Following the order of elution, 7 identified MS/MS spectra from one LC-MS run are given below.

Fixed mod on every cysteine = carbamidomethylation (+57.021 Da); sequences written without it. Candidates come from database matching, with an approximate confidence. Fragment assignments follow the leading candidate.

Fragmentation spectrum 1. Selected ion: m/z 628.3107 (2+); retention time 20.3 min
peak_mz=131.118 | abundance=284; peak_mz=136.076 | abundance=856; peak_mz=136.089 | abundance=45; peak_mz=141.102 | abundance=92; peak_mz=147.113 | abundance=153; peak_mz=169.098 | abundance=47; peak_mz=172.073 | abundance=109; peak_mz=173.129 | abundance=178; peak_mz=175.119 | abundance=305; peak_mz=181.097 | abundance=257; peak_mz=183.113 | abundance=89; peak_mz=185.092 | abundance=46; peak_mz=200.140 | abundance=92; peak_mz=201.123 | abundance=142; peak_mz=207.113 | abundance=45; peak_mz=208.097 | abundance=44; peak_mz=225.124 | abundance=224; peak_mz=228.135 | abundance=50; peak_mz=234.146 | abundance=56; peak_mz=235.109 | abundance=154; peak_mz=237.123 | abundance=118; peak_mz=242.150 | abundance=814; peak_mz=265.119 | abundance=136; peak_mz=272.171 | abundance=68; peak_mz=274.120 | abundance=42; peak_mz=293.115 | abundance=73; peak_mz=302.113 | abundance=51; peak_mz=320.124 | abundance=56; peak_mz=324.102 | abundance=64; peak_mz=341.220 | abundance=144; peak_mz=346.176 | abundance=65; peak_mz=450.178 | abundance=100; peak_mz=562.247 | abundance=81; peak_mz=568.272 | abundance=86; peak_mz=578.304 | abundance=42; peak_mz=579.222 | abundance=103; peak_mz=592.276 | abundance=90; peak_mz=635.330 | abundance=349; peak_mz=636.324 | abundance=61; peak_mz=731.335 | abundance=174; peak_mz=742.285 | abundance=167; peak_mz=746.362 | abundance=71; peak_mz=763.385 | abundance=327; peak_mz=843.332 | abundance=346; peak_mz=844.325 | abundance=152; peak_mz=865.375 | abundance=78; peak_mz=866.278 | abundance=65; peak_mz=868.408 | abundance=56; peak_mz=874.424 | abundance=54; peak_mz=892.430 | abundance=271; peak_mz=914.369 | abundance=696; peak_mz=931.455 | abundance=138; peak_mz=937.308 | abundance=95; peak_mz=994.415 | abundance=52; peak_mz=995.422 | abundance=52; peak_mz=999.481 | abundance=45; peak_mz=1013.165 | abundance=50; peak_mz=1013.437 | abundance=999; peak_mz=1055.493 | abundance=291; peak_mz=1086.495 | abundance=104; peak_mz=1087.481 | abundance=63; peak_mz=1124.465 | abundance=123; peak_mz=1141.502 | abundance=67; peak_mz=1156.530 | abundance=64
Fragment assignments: 136.076 = Y immonium; 173.129 = a2; 175.119 = y1; 183.113 = b2-H2O; 201.123 = b2; 346.176 = b3-H2O; 578.304 = y5; 635.330 = y6; 731.335 = b7-H2O; 746.362 = y7-NH3; 763.385 = y7; 874.424 = y8-H2O; 892.430 = y8; 1055.493 = y9; 1156.530 = y10
Interpretation: VTYEQGANFAR
Match probability: 99%
Modified residues: none | Elemental formula: C55H82N16O18 | Calculated monoisotopic mass: 1254.5993 Da | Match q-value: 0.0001 | Precursor neutral mass: 1254.607 Da

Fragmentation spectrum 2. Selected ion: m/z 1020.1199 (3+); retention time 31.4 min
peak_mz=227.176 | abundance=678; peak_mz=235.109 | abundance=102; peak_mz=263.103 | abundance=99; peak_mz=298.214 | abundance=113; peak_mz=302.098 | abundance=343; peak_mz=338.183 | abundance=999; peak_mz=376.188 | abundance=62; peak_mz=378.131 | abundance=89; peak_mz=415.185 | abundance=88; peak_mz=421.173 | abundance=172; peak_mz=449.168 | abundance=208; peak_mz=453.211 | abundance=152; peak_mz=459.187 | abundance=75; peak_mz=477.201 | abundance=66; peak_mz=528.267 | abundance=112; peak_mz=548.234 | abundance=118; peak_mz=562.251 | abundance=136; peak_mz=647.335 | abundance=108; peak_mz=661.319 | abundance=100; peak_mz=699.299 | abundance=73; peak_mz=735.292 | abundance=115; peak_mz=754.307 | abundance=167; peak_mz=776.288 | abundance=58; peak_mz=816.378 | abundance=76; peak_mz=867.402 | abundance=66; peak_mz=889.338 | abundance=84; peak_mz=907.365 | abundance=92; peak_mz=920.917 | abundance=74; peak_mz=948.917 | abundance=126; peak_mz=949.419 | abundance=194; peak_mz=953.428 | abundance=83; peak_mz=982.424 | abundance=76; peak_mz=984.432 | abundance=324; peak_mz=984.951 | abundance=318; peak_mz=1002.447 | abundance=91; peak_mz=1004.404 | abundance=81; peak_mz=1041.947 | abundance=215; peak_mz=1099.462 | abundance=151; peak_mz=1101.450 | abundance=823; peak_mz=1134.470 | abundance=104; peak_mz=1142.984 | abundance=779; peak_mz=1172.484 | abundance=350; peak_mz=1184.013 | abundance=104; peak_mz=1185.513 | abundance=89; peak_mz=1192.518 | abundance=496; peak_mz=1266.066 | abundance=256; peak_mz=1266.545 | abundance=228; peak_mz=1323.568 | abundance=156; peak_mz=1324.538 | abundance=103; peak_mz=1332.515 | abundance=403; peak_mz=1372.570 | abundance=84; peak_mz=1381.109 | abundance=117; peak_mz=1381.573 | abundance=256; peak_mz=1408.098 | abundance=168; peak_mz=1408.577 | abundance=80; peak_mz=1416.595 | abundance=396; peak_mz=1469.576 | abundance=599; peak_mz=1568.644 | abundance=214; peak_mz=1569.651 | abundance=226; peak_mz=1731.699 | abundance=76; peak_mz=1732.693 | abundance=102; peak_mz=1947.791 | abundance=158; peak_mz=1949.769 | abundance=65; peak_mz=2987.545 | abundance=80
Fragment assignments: 227.176 = b2; 235.109 = int(DF-CO); 263.103 = int(DF); 298.214 = b3; 302.098 = int(ADD); 338.183 = y2; 378.131 = int(DDF); 415.185 = int(IADD); 449.168 = int(ADDF); 453.211 = y3; 459.187 = y7 2+; 477.201 = int(DDFV); 528.267 = b5; 735.292 = y12 2+; 754.307 = y6; 948.917 = y17 2+; 949.419 = y17 2+ M+1; 982.424 = y27 3+; 984.432 = y18 2+; 1004.404 = y8; 1041.947 = y19 2+; 1099.462 = y20 2+; 1101.450 = y9; 1134.470 = y21-NH3 2+; 1142.984 = y21 2+; 1172.484 = y10; 1184.013 = y22-NH3 2+; 1192.518 = y22 2+; 1323.568 = y24 2+; 1332.515 = y11; 1372.570 = y25-NH3 2+; 1408.098 = y26-NH3 2+; 1416.595 = y26 2+; 1469.576 = y12; 1568.644 = y13; 1569.651 = y13 M+1
Interpretation: IIADDFVSDDAGTGIVHCAPSYGEDDYR
Match probability: 99%
Modified residues: only the fixed ones | Elemental formula: C131H192N34O49S | Calculated monoisotopic mass: 3057.3298 Da | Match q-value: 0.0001 | Precursor neutral mass: 3057.338 Da

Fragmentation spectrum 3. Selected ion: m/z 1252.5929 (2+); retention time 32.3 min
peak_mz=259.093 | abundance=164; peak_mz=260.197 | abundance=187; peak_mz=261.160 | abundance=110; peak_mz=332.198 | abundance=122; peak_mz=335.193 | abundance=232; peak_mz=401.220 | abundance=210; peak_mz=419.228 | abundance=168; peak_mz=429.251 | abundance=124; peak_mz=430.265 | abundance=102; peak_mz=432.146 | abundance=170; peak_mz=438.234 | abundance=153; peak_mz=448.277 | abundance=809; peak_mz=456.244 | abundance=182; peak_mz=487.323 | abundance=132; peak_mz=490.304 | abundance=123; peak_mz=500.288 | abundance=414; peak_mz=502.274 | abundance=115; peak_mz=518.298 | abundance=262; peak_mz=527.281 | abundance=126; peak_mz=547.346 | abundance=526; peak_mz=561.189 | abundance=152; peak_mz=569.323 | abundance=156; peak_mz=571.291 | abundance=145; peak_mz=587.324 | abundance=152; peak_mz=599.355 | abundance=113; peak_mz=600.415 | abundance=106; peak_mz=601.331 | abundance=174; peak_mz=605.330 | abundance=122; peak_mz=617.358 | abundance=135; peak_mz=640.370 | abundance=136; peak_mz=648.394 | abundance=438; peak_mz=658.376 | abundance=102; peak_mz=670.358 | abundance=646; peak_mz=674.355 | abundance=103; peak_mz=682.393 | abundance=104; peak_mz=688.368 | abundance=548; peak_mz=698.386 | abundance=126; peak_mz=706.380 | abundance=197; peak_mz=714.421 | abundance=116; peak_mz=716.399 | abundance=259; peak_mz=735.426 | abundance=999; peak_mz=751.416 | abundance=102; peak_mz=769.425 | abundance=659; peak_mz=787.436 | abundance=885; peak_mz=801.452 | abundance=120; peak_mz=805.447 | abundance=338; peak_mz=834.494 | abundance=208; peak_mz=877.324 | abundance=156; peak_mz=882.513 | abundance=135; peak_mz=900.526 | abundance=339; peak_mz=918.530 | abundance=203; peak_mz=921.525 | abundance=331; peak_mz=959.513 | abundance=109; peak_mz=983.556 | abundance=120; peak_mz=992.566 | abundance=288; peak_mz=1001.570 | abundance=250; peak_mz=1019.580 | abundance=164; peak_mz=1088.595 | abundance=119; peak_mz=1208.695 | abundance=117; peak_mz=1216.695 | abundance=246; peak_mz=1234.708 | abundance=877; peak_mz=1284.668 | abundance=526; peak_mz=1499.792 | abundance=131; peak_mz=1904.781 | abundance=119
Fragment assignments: 260.197 = y2; 432.146 = b3; 487.323 = y4; 561.189 = b4; 600.415 = y5; 877.324 = b7; 959.513 = y8; 1284.668 = y11; 1499.792 = y13; 1904.781 = b16
Interpretation: [Acetyl]-MEEETNTQSKPLDDEDINILK
Match probability: 90%
Modified residues: acetylation on the N-terminus | Elemental formula: C104H170N26O43S | Calculated monoisotopic mass: 2503.1636 Da | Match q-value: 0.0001 | Precursor neutral mass: 2503.171 Da

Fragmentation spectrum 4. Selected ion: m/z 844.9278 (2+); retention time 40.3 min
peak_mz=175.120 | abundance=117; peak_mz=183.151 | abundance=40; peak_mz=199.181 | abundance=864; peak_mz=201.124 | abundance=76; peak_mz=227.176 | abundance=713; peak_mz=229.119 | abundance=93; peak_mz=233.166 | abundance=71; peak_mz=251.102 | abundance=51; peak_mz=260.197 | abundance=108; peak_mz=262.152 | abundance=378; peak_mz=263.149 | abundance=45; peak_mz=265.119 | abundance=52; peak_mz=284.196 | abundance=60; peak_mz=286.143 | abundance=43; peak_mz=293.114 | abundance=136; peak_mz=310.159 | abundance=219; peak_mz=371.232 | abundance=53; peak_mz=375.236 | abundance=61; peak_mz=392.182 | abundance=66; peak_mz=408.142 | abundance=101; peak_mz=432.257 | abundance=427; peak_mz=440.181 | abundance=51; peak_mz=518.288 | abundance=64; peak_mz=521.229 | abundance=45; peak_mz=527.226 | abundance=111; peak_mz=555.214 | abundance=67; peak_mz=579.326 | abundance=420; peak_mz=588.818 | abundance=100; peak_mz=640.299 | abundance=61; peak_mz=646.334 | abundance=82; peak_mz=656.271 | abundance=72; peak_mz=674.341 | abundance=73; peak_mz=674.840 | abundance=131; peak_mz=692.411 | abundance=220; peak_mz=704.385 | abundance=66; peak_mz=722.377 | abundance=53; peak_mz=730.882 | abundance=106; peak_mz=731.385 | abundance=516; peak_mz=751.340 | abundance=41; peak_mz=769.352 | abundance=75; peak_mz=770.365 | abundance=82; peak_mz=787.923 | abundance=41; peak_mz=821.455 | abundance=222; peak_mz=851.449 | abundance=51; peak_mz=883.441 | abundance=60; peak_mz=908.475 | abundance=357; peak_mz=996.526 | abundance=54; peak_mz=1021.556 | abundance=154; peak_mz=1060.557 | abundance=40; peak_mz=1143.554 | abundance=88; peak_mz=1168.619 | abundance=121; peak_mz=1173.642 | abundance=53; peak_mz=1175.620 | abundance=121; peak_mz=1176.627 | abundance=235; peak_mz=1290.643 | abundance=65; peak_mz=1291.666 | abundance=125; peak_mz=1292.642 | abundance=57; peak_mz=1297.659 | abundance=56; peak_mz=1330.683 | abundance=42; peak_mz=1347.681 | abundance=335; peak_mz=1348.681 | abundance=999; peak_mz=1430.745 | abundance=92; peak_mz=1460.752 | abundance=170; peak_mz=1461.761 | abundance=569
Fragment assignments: 201.124 = a2; 229.119 = b2; 260.197 = y2; 371.232 = y3-H2O; 392.182 = b3; 518.288 = y4; 521.229 = b4; 704.385 = y6; 730.882 = y12 2+; 851.449 = y7; 908.475 = y8; 1021.556 = y9; 1168.619 = y10; 1297.659 = y11; 1460.752 = y12
Interpretation: IDYEFIGFSVEEIK
Match probability: 99%
Modified residues: none | Elemental formula: C80H117N15O25 | Calculated monoisotopic mass: 1687.8345 Da | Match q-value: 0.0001 | Precursor neutral mass: 1687.841 Da
Another precursor seems to contribute: NFDLRPGFIIQELK [z=2] - 646.334 = b5; 1060.557 = b9; 1173.642 = b10; 1430.745 = b12

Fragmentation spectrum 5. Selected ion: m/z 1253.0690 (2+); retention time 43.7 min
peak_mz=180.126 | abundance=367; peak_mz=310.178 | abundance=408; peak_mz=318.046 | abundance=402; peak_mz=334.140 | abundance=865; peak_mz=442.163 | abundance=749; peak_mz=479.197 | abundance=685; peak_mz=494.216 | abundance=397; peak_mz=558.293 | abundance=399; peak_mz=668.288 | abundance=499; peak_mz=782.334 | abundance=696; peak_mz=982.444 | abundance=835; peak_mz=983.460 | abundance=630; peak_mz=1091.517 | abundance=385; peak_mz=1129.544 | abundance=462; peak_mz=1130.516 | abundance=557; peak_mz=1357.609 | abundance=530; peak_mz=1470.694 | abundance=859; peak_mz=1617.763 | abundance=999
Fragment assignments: 310.178 = y2; 334.140 = b3; 442.163 = int(YYD); 479.197 = b4-H2O; 668.288 = y5; 782.334 = y6; 982.444 = y8; 1130.516 = b9-H2O; 1357.609 = y11; 1470.694 = y12; 1617.763 = y13
Interpretation: EGFYYDIFLNNFSINNEDYK
Match probability: 90%
Modified residues: none | Elemental formula: C117H157N25O37 | Calculated monoisotopic mass: 2504.1172 Da | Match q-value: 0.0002 | Precursor neutral mass: 2504.123 Da

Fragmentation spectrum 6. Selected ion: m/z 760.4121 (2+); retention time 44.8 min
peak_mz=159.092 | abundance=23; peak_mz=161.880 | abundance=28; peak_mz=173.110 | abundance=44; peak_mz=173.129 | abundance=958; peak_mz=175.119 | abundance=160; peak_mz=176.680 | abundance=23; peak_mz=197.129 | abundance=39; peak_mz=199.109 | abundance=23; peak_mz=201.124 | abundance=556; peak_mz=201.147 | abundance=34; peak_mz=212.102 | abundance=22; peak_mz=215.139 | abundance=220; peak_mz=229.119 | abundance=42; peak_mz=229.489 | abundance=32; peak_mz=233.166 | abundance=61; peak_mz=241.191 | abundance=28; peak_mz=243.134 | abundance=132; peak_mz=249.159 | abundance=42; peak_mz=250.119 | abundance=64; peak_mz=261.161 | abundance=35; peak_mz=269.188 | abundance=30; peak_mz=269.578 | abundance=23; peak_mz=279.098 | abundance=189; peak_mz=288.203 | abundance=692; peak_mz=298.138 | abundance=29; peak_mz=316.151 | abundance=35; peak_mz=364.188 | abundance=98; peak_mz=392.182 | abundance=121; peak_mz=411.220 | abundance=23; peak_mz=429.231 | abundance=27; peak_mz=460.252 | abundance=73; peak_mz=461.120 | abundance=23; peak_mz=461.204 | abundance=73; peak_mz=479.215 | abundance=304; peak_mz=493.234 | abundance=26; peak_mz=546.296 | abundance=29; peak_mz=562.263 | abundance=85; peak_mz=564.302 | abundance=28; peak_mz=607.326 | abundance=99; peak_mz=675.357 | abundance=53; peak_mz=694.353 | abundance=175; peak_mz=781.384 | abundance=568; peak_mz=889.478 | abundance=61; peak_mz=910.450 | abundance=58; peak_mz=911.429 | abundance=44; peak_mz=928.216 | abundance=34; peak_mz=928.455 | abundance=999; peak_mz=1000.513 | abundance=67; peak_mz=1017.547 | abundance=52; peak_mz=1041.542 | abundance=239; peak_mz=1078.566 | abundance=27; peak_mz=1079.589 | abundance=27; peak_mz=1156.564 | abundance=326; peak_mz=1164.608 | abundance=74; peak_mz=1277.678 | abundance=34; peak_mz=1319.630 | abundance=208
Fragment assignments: 159.092 = W immonium; 215.139 = a2; 243.134 = b2; 562.263 = y4; 675.357 = y5; 889.478 = y7; 1000.513 = y8-NH3; 1017.547 = y8; 1164.608 = y9; 1277.678 = y10
Interpretation: EIIFQTLLNWDK
Match probability: 85%
Modified residues: none | Elemental formula: C72H110N16O20 | Calculated monoisotopic mass: 1518.8082 Da | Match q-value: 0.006 | Precursor neutral mass: 1518.810 Da
Another precursor seems to contribute: SLYDIFSSFGDIR [z=2] - 175.119 = y1; 201.124 = b2; 288.203 = y2; 364.188 = b3; 460.252 = y4; 479.215 = b4; 607.326 = y5; 694.353 = y6; 781.384 = y7; 928.455 = y8; 1041.542 = y9; 1156.564 = y10; 1319.630 = y11

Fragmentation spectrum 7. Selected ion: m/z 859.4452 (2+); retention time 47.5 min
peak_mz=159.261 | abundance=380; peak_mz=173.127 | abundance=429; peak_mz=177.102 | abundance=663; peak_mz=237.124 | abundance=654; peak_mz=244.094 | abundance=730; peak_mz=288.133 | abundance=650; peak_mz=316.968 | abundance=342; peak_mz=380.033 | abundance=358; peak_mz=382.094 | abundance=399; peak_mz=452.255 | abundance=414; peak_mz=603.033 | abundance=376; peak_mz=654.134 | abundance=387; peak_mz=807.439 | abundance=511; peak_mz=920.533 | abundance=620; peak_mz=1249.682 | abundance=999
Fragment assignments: 177.102 = a2; 288.133 = b3-H2O; 452.255 = y4; 807.439 = y7; 920.533 = y8; 1249.682 = y11
Interpretation: GFTYTDILNQLFGTK
Match probability: 90%
Modified residues: none | Elemental formula: C80H120N18O24 | Calculated monoisotopic mass: 1716.8723 Da | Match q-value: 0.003 | Precursor neutral mass: 1716.876 Da

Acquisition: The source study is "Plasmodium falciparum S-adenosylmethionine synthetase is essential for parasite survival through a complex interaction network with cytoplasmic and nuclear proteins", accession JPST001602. The study characterises S-adenosylmethionine synthetase (PfSAMS) of Plasmodium falciparum with a conditional knockdown and proximity-dependent biotin identification (BioID). Parasite lines expressing PfSAMS fused to GFP-BirA were biotin-labelled, and biotinylated proteins from schizonts or gametocytes were enriched on streptavidin and compared with controls to define the PfSAMS interaction network. Sample details: organism: Plasmodium falciparum; strain: NF54; extract: streptavidin pull-down of biotinylated proteins; method: nanoLC-MS/MS Orbitrap Exploris 480 DDA positive mode. Digestion protease: trypsin. Fragmentation was carried out by HCD.